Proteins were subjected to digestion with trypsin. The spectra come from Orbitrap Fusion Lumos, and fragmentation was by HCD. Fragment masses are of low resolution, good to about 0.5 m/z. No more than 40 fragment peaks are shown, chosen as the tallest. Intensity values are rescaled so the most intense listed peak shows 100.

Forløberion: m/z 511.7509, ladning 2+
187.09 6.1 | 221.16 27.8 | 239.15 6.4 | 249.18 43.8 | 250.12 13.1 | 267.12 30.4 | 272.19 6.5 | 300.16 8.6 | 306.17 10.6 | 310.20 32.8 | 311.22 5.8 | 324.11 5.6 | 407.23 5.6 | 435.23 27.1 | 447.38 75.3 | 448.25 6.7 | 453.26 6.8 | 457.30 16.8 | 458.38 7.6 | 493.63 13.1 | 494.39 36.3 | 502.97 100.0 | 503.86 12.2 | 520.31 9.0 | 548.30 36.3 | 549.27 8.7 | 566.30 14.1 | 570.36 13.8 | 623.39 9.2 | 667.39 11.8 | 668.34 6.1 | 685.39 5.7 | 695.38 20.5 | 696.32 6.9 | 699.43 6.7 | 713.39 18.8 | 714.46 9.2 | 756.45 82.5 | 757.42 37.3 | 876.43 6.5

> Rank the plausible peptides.
EHGELFYK
Posterior probability: 0.99

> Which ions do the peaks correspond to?
310.20 y2, 457.30 y3, 570.36 y4, 699.43 y5, 756.45 y6, 447.38 y7^2, 267.12 b2, 324.11 b3, 453.26 b4, 566.30 b5, 713.39 b6, 249.18 b2-H2O, 306.17 b3-H2O, 435.23 b4-H2O, 548.30 b5-H2O, 695.38 b6-H2O, 239.15 a2, 685.39 a6, 502.97 precursor-H2O^2, 549.27 b5-H2O iso1, 696.32 b6-H2O iso1, 714.46 b6 iso1, 757.42 y6 iso1

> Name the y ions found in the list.
y2, y3, y4, y5, y6 and y7.

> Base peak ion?
The peak at m/z 502.97 belongs to precursor-H2O^2, i.e. the whole peptide after loss of water.

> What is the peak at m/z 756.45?
The ion observed at m/z 756.45 is y6. It represents the last 6 residues (GELFYK), charge 1+.